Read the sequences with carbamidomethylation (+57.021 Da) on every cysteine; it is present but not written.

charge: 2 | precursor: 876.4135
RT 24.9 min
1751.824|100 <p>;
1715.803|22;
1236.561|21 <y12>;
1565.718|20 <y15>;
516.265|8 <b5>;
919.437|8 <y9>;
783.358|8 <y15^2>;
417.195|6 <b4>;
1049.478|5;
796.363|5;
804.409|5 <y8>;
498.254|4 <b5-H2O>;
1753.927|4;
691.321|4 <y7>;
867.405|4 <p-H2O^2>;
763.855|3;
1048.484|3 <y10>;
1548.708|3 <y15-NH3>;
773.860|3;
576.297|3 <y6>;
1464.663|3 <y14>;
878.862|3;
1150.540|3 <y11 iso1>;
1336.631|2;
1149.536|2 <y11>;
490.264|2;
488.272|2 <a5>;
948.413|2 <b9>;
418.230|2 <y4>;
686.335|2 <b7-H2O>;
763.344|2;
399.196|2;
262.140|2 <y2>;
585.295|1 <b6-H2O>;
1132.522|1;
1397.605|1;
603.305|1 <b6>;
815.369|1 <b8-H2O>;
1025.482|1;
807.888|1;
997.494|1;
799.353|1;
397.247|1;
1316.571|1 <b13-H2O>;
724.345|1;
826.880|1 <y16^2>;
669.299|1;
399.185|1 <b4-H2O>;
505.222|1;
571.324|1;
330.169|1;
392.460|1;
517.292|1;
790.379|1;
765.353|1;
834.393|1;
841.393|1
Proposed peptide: VSTEVSTEDLDSAGVDK - confident
Elemental formula: C71H118N18O33
Monoisotopic mass: 1750.8109 Da
Mass error: +0.9 ppm
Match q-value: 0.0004
From protein: Otolith matrix protein OMM-64 (GSONMT00017137001, A0A060XQP6)
Protein positions: 159-175
Observed mass: 1750.812 Da
Stretches of unproven order: S12-A13, G14-V15, D16-K17

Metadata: Conditions of this sample: organism: Oncorhynchus mykiss. Peptides were produced with trypsin as the protease. MS/MS acquired on timsTOF Pro.